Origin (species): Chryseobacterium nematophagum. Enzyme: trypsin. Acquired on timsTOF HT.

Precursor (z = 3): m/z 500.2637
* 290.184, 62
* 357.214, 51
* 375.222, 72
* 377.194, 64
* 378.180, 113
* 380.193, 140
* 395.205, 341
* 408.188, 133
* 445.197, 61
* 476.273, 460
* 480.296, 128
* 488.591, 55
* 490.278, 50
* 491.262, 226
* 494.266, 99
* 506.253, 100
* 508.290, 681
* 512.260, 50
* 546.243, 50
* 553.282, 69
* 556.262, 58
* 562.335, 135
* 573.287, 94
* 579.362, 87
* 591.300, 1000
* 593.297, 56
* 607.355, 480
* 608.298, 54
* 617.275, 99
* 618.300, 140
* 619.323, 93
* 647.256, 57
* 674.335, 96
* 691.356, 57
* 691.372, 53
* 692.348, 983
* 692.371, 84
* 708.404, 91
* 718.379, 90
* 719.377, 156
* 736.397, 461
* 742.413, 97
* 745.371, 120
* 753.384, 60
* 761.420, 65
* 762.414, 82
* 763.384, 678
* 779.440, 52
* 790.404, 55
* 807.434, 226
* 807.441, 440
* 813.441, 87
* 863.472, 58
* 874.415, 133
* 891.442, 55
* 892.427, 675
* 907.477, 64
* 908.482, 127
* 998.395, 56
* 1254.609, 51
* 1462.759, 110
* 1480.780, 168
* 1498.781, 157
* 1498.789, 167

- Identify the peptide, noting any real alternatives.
  1. KEHLVEATN(deam)TEVK, 99%

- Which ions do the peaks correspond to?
  357.214 (y3-18), 375.222 (y3), 377.194 (b3-18), 378.180 (b3-17), 380.193 (internal EHL), 395.205 (b3), 476.273 (y4), 480.296 (a4), 490.278 (b4-18), 491.262 (b4-17), 494.266 (precursor-18(3+)), 508.290 (b4), 512.260 (b9(2+)), 573.287 (y5-18), 579.362 (a5), 591.300 (y5), 607.355 (b5), 618.300 (b11-18(2+)), 674.335 (y6-18), 692.348 (y6), 708.404 (a6), 719.377 (b6-17), 736.397 (b6), 745.371 (y7-18), 763.384 (y7), 779.440 (a7), 790.404 (b7-17), 807.434 (b7), 874.415 (y8-18), 892.427 (y8), 908.482 (b8), 1498.781 (precursor)

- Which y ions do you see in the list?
  y3, y4, y5, y6, y7 and y8.